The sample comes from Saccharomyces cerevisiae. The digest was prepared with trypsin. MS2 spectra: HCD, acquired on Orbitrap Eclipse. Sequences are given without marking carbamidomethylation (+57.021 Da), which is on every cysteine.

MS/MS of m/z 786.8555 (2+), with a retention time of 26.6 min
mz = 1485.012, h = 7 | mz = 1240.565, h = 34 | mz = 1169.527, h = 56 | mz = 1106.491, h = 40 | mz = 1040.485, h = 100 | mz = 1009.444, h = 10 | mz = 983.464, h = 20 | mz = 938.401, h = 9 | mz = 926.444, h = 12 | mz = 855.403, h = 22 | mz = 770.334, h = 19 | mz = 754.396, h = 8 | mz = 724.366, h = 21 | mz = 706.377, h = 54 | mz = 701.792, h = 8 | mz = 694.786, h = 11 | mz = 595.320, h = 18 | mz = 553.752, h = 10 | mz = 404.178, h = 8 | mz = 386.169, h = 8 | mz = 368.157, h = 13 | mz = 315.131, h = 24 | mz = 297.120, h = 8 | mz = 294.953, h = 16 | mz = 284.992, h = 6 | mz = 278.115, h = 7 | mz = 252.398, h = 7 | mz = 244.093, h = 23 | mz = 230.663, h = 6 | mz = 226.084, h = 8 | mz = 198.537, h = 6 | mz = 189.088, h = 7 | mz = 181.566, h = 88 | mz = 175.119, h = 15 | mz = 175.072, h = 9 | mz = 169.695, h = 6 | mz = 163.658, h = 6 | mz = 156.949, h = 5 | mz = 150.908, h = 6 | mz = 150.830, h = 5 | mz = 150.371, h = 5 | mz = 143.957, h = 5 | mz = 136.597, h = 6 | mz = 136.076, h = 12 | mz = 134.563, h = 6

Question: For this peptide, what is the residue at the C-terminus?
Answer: R = arginine.

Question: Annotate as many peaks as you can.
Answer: {"175.12": "y(1)", "595.32": "y(4)", "724.37": "y(5)", "855.40": "y(6)", "926.44": "y(7)", "983.46": "y(8)", "1040.49": "y(9)", "1169.53": "y(10)", "1240.57": "y(11)", "175.07": "b(2)", "404.18": "b(5)", "244.09": "b(3)-H2O", "315.13": "b(4)-H2O", "386.17": "b(5)-H2O", "136.08": "immonium Y"}

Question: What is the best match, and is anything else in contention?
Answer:
#1 SSSAAEGGAMESK[+42.0106]YR (confidence 0.99)

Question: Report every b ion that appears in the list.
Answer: b2 and b5.

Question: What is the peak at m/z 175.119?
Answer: m/z: 175.119 | Ion: y(1) | Description: the last residue (R), charge 1+

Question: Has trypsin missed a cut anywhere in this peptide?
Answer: Zero.